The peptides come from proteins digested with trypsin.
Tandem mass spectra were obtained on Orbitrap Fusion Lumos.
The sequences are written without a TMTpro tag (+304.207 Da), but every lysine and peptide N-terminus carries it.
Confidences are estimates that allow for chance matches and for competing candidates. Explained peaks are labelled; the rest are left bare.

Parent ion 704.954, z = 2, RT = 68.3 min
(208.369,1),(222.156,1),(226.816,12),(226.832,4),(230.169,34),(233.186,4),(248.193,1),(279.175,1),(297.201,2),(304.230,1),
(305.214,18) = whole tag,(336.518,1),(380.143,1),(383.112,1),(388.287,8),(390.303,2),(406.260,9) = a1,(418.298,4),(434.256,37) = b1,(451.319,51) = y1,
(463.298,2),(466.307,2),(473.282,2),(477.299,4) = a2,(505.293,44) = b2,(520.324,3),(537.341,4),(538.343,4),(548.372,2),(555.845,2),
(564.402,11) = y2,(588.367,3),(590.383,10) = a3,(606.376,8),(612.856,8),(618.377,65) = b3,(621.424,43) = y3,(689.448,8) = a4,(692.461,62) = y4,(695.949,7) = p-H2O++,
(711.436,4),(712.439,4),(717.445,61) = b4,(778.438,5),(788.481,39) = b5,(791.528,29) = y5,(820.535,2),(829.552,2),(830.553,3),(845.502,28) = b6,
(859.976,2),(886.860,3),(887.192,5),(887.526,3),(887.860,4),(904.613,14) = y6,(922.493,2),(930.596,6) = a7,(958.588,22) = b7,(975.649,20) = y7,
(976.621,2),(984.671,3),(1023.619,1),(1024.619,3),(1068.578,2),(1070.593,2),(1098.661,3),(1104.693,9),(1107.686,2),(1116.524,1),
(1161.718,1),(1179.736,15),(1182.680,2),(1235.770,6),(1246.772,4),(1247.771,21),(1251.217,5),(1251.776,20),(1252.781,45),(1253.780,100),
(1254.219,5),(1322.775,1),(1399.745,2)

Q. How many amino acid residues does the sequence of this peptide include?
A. Its length is 8 residues.

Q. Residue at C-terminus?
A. Residue: lysine (K).

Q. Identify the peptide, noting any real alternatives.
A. EALVAGLK
Posterior probability: 0.99

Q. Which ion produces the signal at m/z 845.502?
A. The signal at m/z 845.502 is annotated b6: the first 6 residues (EALVAG), charge 1+.

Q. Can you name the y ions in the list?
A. y1, y2, y3, y4, y5, y6 and y7.